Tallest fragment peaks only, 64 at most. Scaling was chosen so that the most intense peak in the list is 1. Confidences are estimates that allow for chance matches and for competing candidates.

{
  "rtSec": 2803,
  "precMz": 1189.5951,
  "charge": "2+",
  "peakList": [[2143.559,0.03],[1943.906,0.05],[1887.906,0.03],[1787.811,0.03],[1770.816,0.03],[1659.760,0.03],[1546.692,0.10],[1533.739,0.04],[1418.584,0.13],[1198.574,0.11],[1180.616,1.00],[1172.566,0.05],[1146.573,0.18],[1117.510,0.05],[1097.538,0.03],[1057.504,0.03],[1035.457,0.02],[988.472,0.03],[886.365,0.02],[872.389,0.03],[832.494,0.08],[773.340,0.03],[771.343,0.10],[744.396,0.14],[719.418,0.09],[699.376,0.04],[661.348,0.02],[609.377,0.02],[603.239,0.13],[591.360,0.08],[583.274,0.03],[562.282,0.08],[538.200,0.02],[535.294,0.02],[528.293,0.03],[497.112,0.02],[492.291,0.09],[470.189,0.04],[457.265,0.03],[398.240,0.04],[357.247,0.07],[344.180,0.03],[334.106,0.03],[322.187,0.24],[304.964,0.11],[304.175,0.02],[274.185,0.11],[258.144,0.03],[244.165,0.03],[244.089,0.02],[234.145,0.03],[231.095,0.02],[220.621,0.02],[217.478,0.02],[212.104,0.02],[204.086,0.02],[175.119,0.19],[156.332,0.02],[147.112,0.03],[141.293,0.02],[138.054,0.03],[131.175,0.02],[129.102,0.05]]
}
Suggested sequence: LAHLGVQIKGEDEEDNNLEVR
Confidence: confident
Elemental formula: C100H164N30O37
Explained intensity: 59%
Cleavages seen: 13 of 20
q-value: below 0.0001
Protein match: Dolichyl-diphosphooligosaccharide--protein glycosyltransferase subunit 1 (Rpn1, Q91YQ5)
Protein positions: 82-102
Species: Mus musculus
Fragment assignments:
175.119 → y1
274.185 → y2
304.175 → b3-H2O
322.187 → b3
398.240 → int. LGVQ
492.291 → b5
591.360 → b6
719.418 → b7
744.396 → y6
832.494 → b8
988.472 → y8
1097.538 → y19++
1117.510 → y9
1180.616 → parent-H2O++
1418.584 → y12
1546.692 → y13
1659.760 → y14
1770.816 → y15-NH3
1787.811 → y15
1943.906 → y17

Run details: Sampled organism(s): Mus musculus. Experimental condition: material: male germ cells; fraction: fraction 1. Digestion of the proteins employed trypsin. Acquisition: HCD on Q Exactive HF.